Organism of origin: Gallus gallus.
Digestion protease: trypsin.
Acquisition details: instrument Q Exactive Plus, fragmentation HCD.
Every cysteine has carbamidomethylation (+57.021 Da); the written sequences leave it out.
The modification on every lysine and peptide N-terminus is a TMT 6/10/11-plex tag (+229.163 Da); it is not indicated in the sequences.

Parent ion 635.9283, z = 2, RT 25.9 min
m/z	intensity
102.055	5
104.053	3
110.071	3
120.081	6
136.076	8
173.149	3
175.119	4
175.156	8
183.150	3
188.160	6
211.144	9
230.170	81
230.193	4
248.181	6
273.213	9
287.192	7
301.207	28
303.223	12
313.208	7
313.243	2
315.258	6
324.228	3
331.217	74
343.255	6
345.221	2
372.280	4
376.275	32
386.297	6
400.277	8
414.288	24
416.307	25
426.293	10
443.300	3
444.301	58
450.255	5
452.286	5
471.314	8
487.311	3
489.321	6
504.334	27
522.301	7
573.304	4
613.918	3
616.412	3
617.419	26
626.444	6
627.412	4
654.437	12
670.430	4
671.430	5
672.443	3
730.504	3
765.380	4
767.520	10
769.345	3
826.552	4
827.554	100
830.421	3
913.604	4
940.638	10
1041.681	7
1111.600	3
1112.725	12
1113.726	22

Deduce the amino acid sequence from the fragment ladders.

The precursor is at m/z 635.9283, its charge is 2+, and its neutral mass is 1269.842 Da.

y series, C-terminal end first, starting from the mass of water plus a proton (19.018):
y1 376.275: +357.257 = K(+229.16)
y2 504.334: +128.059 = Q
y3 617.419: +113.085 = L/I
y4 730.504: +113.085 = L/I
y5 827.554: +97.050 = P
y6 940.638: +113.084 = L/I
The last y ion falls 330.21 short of MH+, which corresponds to T with the terminal +229.16

b series read N-terminus first; origin at a proton (1.007):
b1 331.217: +330.210 = T with the terminal +229.16
b2 444.301: +113.084 = L/I
b4 654.437: +210.136 = a gap that fits L/I + P (order open)
b5 767.520: +113.083 = L/I
Gap from the last b ion to MH+ - H2O: 485.32 = a gap that fits K(+229.16) + Q (order open)

The assignment is TIPIIQK, and calculation gives its mass as 1269.843 Da. The mass differences alone cannot distinguish L from I.

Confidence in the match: 0.99
Peak identities: {"int. IP-CO": 183.150, "int. IP": 211.144, "whole tag": 230.170, "a1": 303.223, "int. IPI": 324.228, "b1": 331.217, "y1": 376.275, "a2": 416.307, "b2-H2O": 426.293, "b2": 444.301, "int. PIIQ": 452.286, "y2-NH3": 487.311, "y2": 504.334, "y3": 617.419, "a4": 626.444, "parent-NH3++": 627.412, "b4": 654.437, "y4": 730.504, "b5": 767.520, "y5": 827.554, "y6": 940.638}